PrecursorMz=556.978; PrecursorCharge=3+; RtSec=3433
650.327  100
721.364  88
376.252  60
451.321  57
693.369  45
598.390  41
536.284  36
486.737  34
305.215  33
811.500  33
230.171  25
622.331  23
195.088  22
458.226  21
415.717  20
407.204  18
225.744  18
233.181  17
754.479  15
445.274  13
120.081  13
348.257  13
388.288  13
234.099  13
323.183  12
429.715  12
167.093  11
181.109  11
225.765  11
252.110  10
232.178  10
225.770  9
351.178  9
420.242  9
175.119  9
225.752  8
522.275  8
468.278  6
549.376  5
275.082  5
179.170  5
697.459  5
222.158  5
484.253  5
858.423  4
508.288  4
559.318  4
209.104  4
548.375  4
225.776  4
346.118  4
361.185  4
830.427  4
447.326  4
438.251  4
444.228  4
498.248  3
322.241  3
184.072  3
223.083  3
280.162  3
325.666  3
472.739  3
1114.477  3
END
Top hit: (+304.21)-AC(+57.02)NAHGGVFK(+304.21) (very strong)
Modifications: a TMTpro tag on the N-terminus, carbamidomethylation on C2 and a TMTpro tag on K10
Monoisotopic mass: 1667.9063 Da
Bonds covered: 9 of 9
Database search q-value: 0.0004
Residues whose order the peaks leave open: none
Annotation: {"120.081": "immonium F", "167.093": "HG-CO internal", "181.109": "AH-CO internal", "195.088": "HG internal", "209.104": "AH internal", "252.110": "HGG internal", "275.082": "C(+57.02)N internal", "305.215": "tag ion", "346.118": "C(+57.02)NA internal", "348.257": "a1", "351.178": "HGGV internal", "361.185": "GGVF internal", "376.252": "b1", "429.715": "b5^2", "451.321": "y1", "458.226": "b6^2", "486.737": "b7^2", "508.288": "a2", "536.284": "b2", "598.390": "y2", "622.331": "a3", "650.327": "b3", "693.369": "a4", "697.459": "y3", "721.364": "b4", "754.479": "y4", "811.500": "y5", "830.427": "a5", "858.423": "b5"}

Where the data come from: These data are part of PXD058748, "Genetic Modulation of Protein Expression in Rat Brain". Organism(s): Rattus norvegicus. Sample details: material: whole brain. Digest: trypsin. The fragmentation method was HCD, and the measurements were made on Orbitrap Fusion.